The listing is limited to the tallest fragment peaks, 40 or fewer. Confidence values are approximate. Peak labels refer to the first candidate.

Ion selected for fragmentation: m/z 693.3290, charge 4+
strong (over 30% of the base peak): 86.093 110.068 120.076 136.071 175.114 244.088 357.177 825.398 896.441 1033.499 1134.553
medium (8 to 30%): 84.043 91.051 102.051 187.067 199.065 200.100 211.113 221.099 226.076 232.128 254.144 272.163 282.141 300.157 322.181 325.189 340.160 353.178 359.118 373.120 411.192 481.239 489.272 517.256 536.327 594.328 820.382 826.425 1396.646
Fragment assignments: 322.18 y2, 536.33 y4, 825.40 y6, 896.44 y7, 1033.50 y8, 517.26 y8(2+), 1134.55 y9, 1396.65 y11, 820.38 y13(2+), 187.07 b2, 300.16 b3, 282.14 b3-H2O, 353.18 b4-H2O, 481.24 b5-H2O, 594.33 b6-H2O, 272.16 a3, 357.18 int. QLD, 359.12 int. NED, 84.04 E-H2O immonium
Likeliest peptide: EGLAQLDQYINEDFTHAC[Carbamidomethyl]ETIFR
Match confidence: 98%
Close rivals: -
Elemental formula: C121H180N32O41S; Monoisotopic mass: 2769.2704 Da; Mass error: +5.9 ppm; Bond coverage: 10 of 22; Neutral mass: 2769.287 Da

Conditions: Phosphopeptide enrichment by HAMMOC (hydroxy acid-modified metal oxide chromatography) followed by LC-MS/MS; some runs analyse a precipitate fraction. The enzyme used for digestion was trypsin.